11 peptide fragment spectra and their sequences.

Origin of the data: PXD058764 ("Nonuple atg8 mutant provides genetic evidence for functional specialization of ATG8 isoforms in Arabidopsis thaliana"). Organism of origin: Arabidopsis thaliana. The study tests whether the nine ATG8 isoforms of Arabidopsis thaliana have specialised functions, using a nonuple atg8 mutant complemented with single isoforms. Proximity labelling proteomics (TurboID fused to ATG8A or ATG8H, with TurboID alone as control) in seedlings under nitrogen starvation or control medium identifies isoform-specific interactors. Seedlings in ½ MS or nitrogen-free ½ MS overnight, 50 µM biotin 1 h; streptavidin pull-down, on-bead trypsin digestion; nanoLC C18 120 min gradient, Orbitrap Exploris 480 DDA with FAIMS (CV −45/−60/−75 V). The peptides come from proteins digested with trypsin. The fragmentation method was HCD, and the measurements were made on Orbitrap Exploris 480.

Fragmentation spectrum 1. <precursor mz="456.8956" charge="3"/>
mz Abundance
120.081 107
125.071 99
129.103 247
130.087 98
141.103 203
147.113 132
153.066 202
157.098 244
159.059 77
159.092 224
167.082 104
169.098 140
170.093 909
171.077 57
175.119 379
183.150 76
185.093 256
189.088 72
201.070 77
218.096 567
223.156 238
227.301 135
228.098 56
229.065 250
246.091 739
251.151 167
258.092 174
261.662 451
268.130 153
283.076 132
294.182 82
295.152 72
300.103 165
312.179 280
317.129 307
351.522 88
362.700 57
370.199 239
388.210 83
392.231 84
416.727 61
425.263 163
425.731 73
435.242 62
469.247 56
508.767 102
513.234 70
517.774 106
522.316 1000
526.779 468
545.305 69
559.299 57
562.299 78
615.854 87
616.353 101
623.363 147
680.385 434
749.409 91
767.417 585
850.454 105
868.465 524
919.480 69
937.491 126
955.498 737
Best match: NMAPSTSGTPIHR (prob. 99%)
Assigned peaks: 175.119 y1 | 312.179 y2 | 425.263 y3 | 522.316 y4 | 261.662 y4++ | 623.363 y5 | 680.385 y6 | 767.417 y7 | 868.465 y8 | 955.498 y9 | 526.779 y10++ | 351.522 y10+++ | 562.299 y11++ | 246.091 b2 | 317.129 b3 | 295.152 y2-NH3 | 749.409 y7-H2O | 850.454 y8-H2O | 425.731 y8-H2O++ | 937.491 y9-H2O | 469.247 y9-H2O++ | 517.774 y10-H2O++ | 229.065 b2-NH3 | 300.103 b3-NH3 | 218.096 a2 | 141.103 internal-AP-CO | 157.098 internal-PS-CO | 167.082 internal-PS-H2O | 169.098 internal-AP | 171.077 internal-ST-H2O | 185.093 internal-PS | 189.088 internal-ST | 223.156 internal-IH-CO | 251.151 internal-IH

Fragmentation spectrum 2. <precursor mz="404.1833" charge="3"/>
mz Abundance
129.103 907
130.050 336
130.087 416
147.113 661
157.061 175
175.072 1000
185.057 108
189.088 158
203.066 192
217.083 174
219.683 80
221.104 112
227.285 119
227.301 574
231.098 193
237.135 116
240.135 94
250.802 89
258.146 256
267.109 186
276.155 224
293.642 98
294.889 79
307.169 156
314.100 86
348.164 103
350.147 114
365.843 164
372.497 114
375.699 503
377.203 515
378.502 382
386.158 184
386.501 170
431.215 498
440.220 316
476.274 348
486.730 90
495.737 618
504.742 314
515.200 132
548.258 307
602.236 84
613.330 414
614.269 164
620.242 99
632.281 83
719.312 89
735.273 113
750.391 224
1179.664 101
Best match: DSEEHHVTEK (prob. 99%)
Assigned peaks: 147.113 y1 | 276.155 y2 | 377.203 y3 | 476.274 y4 | 613.330 y5 | 307.169 y5++ | 750.391 y6 | 375.699 y6++ | 440.220 y7++ | 504.742 y8++ | 548.258 y9++ | 365.843 y9+++ | 203.066 b2 | 735.273 b6 | 129.103 y1-H2O | 130.087 y1-NH3 | 258.146 y2-H2O | 431.215 y7-H2O++ | 495.737 y8-H2O++ | 185.057 b2-H2O | 314.100 b3-H2O | 175.072 a2 | 189.088 internal-SE-CO | 217.083 internal-SE | 231.098 internal-TE | 237.135 internal-HV | 267.109 internal-EH

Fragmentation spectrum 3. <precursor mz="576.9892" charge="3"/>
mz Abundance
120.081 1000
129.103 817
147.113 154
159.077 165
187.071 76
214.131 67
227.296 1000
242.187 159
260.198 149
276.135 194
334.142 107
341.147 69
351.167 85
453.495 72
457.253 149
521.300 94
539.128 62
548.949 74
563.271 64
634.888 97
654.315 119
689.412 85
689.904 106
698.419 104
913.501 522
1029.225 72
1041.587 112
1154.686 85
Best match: DAFQILKPQLEADLK (prob. 99%)
Assigned peaks: 147.113 y1 | 260.198 y2 | 1154.686 y10 | 698.419 y12++ | 187.071 b2 | 334.142 b3 | 913.501 b8 | 457.253 b8++ | 1041.587 b9 | 521.300 b9++ | 129.103 y1-H2O | 242.187 y2-H2O | 689.412 y12-H2O++ | 689.904 y12-NH3++ | 159.077 a2 | 276.135 internal-FQ | 654.315 internal-PQLEAD | 120.081 immonium F

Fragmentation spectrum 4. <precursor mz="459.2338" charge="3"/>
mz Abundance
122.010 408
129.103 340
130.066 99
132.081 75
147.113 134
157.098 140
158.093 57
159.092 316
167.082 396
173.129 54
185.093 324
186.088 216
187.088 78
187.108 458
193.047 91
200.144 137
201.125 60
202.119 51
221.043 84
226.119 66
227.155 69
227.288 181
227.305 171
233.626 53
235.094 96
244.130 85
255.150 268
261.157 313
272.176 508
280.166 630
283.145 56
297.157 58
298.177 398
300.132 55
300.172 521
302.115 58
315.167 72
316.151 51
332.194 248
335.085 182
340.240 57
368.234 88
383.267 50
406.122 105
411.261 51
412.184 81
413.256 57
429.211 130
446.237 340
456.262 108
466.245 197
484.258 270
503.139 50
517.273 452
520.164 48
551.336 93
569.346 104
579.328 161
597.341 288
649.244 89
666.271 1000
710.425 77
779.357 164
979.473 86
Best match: WLPSLLC[Methylthio]ANANK (prob. 99%)
Assigned peaks: 147.113 y1 | 261.157 y2 | 332.194 y3 | 446.237 y4 | 517.273 y5 | 666.271 y6 | 779.357 y7 | 979.473 y9 | 300.172 b2 | 484.258 b4 | 597.341 b5 | 710.425 b6 | 129.103 y1-H2O | 244.130 y2-NH3 | 315.167 y3-NH3 | 429.211 y4-NH3 | 649.244 y6-NH3 | 466.245 b4-H2O | 579.328 b5-H2O | 272.176 a2 | 456.262 a4 | 569.346 a5 | 157.098 internal-PS-CO | 158.093 internal-AN-CO | 167.082 internal-PS-H2O | 173.129 internal-SL-CO | 185.093 internal-PS | 186.088 internal-AN | 193.047 internal-C[Methylthio]A-CO | 201.125 internal-SL | 221.043 internal-C[Methylthio]A | 280.166 internal-LPS-H2O | 298.177 internal-LPS | 300.132 internal-NAN | 335.085 internal-C[Methylthio]AN | 406.122 internal-C[Methylthio]ANA | 411.261 internal-LPSL | 159.092 immonium W

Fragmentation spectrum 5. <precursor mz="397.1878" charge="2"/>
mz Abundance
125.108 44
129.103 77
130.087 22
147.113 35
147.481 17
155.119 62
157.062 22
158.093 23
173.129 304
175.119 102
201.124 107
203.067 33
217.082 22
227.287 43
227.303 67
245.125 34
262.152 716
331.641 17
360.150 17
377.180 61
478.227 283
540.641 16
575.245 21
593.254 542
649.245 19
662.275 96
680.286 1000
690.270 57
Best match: LSDTDSR (prob. 99%)
Assigned peaks: 175.119 y1 | 262.152 y2 | 377.180 y3 | 478.227 y4 | 593.254 y5 | 680.286 y6 | 201.124 b2 | 158.093 y1-NH3 | 245.125 y2-NH3 | 360.150 y3-NH3 | 575.245 y5-H2O | 662.275 y6-H2O | 331.641 y6-H2O++ | 173.129 a2 | 203.067 internal-SD | 217.082 internal-DT

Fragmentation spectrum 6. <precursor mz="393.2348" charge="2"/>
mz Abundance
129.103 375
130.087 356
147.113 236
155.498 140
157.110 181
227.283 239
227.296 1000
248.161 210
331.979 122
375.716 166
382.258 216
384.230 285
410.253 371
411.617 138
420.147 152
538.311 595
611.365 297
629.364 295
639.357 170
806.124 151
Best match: RPGVQTK (prob. 98%)
Assigned peaks: 147.113 y1 | 248.161 y2 | 629.364 y6 | 410.253 b4 | 538.311 b5 | 639.357 b6 | 129.103 y1-H2O | 130.087 y1-NH3 | 382.258 a4 | 611.365 a6 | 384.230 parent-H2O++

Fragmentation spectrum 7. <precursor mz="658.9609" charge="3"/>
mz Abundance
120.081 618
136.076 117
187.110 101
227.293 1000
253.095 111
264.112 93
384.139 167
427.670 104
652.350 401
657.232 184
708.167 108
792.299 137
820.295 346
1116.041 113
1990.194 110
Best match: DHMTGDYFENIGGMLFK (prob. 90%)
Assigned peaks: 652.350 y6 | 253.095 b2 | 384.139 b3 | 657.232 b6 | 820.295 b7 | 792.299 a7 | 120.081 immonium F | 136.076 immonium Y

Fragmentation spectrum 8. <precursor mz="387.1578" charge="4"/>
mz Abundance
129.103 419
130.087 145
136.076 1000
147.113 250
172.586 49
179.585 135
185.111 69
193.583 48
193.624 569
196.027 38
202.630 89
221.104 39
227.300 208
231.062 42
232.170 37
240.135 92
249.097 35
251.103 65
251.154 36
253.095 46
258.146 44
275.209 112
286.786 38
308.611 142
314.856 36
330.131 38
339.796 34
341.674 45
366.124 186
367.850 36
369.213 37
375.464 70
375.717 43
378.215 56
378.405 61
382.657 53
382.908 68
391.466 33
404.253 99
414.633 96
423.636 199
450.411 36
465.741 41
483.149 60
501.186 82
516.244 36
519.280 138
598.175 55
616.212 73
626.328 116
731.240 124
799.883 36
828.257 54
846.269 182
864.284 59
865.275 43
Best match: EHHDDDDYDEKK (prob. 90%)
Assigned peaks: 147.113 y1 | 275.209 y2 | 404.253 y3 | 202.630 y3++ | 519.280 y4 | 341.674 y5++ | 864.284 b7 | 129.103 y1-H2O | 130.087 y1-NH3 | 193.624 y3-H2O++ | 249.097 b2-H2O | 193.583 b3-H2O++ | 501.186 b4-H2O | 616.212 b5-H2O | 308.611 b5-H2O++ | 731.240 b6-H2O | 366.124 b6-H2O++ | 846.269 b7-H2O | 423.636 b7-H2O++ | 382.657 parent-H2O++++ | 231.062 internal-DD | 240.135 internal-EK-H2O | 253.095 internal-HD | 258.146 internal-EK | 483.149 internal-HDDD | 136.076 immonium Y | 382.908 parent-H2O++++ isotope

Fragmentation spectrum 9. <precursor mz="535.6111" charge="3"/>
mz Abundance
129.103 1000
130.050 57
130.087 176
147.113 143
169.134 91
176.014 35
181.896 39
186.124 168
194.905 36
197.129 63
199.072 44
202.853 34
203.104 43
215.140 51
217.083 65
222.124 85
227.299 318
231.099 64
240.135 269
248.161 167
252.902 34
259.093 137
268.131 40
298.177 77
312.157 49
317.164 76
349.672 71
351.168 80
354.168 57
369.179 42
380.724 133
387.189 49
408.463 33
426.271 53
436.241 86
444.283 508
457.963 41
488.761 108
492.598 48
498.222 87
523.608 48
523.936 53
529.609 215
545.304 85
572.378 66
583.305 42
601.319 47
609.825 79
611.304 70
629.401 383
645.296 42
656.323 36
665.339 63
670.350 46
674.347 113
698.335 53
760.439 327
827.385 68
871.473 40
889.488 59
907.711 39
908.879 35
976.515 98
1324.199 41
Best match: EKEELSEMGKPVTK (prob. 99%)
Assigned peaks: 147.113 y1 | 248.161 y2 | 444.283 y4 | 572.378 y5 | 629.401 y6 | 760.439 y7 | 380.724 y7++ | 889.488 y8 | 976.515 y9 | 488.761 y9++ | 545.304 y10++ | 609.825 y11++ | 674.347 y12++ | 492.598 y13+++ | 387.189 b3 | 129.103 y1-H2O | 130.087 y1-NH3 | 426.271 y4-H2O | 871.473 y8-H2O | 436.241 y8-H2O++ | 665.339 y12-H2O++ | 240.135 b2-H2O | 369.179 b3-H2O | 498.222 b4-H2O | 611.304 b5-H2O | 698.335 b6-H2O | 349.672 b6-H2O++ | 827.385 b7-H2O | 529.609 parent-H2O+++ | 169.134 internal-PV-CO | 186.124 internal-GK | 197.129 internal-PV | 199.072 internal-SE-H2O | 217.083 internal-SE | 231.099 internal-EE-CO | 259.093 internal-EE | 298.177 internal-PVT | 317.164 internal-MGK

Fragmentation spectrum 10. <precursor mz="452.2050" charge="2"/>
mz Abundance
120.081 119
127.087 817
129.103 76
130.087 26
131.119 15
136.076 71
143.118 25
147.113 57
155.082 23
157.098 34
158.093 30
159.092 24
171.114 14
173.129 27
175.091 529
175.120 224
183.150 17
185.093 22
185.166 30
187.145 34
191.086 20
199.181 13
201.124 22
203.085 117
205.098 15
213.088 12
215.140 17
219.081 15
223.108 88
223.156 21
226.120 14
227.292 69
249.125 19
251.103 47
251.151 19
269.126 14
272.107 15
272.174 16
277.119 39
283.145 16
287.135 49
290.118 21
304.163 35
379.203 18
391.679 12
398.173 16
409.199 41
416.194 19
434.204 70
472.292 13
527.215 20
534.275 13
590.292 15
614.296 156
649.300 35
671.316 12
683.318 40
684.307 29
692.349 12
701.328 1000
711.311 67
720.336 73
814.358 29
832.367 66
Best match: AMSYFER (prob. 99%)
Assigned peaks: 175.120 y1 | 304.163 y2 | 614.296 y4 | 701.328 y5 | 832.367 y6 | 203.085 b2 | 290.118 b3 | 158.093 y1-NH3 | 287.135 y2-NH3 | 434.204 y3-NH3 | 683.318 y5-H2O | 684.307 y5-NH3 | 814.358 y6-H2O | 272.107 b3-H2O | 175.091 a2 | 191.086 internal-MS-CO | 219.081 internal-MS | 223.108 internal-SY-CO | 249.125 internal-FE-CO | 251.103 internal-SY | 277.119 internal-FE | 398.173 internal-SYF | 527.215 internal-SYFE | 120.081 immonium F | 136.076 immonium Y

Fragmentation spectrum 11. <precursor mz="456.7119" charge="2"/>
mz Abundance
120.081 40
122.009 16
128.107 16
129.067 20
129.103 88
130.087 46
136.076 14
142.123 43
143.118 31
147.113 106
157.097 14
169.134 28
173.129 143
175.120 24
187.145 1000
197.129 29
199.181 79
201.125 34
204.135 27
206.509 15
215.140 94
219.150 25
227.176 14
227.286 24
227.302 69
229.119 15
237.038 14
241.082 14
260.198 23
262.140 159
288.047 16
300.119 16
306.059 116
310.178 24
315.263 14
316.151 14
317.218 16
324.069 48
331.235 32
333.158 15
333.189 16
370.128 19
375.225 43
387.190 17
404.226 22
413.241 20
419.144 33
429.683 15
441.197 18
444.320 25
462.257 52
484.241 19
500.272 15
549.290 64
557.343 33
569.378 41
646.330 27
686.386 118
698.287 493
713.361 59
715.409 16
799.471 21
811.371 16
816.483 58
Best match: TIC[Methylthio]SSIDK (prob. 99%)
Assigned peaks: 147.113 y1 | 262.140 y2 | 375.225 y3 | 462.257 y4 | 549.290 y5 | 698.287 y6 | 811.371 y7 | 215.140 b2 | 129.103 y1-H2O | 130.087 y1-NH3 | 197.129 b2-H2O | 187.145 a2 | 173.129 internal-SI-CO | 201.125 internal-SI | 229.119 internal-ID | 237.038 internal-C[Methylthio]S | 306.059 internal-C[Methylthio]SS-H2O | 316.151 internal-SID | 324.069 internal-C[Methylthio]SS